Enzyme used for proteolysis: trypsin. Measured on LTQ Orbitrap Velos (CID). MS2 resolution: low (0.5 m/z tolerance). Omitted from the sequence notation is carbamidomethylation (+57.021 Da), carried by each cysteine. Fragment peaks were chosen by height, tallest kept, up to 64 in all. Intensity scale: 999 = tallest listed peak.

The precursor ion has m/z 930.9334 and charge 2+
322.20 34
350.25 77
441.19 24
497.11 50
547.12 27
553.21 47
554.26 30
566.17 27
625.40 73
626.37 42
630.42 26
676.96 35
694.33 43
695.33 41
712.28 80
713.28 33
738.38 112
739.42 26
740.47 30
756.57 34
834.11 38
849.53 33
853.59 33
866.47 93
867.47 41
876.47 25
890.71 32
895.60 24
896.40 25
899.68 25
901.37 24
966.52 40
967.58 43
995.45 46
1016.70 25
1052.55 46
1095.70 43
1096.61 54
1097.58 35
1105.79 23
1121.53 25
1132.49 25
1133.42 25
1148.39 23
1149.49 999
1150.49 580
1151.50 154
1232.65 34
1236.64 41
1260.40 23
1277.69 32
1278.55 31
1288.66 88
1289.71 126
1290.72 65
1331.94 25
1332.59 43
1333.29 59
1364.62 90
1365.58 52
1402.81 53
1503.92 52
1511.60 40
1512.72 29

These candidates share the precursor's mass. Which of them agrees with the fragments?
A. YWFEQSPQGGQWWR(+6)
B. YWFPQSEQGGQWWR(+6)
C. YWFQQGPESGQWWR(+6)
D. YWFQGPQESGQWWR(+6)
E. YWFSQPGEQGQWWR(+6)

Chosen: E (YWFSQPGEQGQWWR(+6)).

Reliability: 0.99
Matched peaks: 553.21 (y(3)), 738.38 (y(5)), 866.47 (y(6)), 1052.55 (y(8)), 1149.49 (y(9)), 1277.69 (y(10)), 1364.62 (y(11)), 497.11 (b(3)), 712.28 (b(5)), 1132.49 (y(9)-NH3), 694.33 (b(5)-H2O), 322.20 (a(2)), 713.28 (b(5) isotope), 739.42 (y(5) isotope), 867.47 (y(6) isotope), 1150.49 (y(9) isotope), 1278.55 (y(10) isotope), 1365.58 (y(11) isotope)